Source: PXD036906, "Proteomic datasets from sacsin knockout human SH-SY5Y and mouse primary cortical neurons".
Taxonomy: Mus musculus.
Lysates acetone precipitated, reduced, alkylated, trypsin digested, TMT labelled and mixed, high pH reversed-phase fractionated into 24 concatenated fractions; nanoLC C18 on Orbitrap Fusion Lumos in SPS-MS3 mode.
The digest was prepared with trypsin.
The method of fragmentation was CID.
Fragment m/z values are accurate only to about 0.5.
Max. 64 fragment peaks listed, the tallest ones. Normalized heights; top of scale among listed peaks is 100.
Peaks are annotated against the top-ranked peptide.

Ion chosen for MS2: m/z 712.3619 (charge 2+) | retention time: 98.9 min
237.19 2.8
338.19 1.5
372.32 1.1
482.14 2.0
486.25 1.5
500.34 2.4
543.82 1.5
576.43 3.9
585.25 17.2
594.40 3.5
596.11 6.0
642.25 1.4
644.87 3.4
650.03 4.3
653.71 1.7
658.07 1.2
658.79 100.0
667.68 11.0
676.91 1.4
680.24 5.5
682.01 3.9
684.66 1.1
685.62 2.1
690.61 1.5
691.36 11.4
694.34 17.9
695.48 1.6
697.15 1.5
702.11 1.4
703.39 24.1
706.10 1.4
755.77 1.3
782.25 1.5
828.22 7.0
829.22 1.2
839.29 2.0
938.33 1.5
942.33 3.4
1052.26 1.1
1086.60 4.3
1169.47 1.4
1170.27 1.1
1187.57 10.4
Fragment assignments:
- y2 +FA, 237.19
- y5 +GST, 482.14
- y6 +N, 596.11
- y8 +GW, 839.29
- b4, 585.25
- b6 +GW, 828.22
- b7 +N, 942.33
- b9 +GS, 1086.60
- b10 +T, 1187.57
- precursor-H2O(2+), 703.39
- b6 isotope, 829.22
Proposed peptide: (tmt)-AANVGWNGSTFA (99%)
Modifications: a TMT 6/10/11-plex tag on the N-terminus
Formula: C61[13C]4H95N16[15N]O19
Matched intensity: 29%
Cleavages seen: 5 of 11
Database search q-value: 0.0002
Observed mass: 1422.709 Da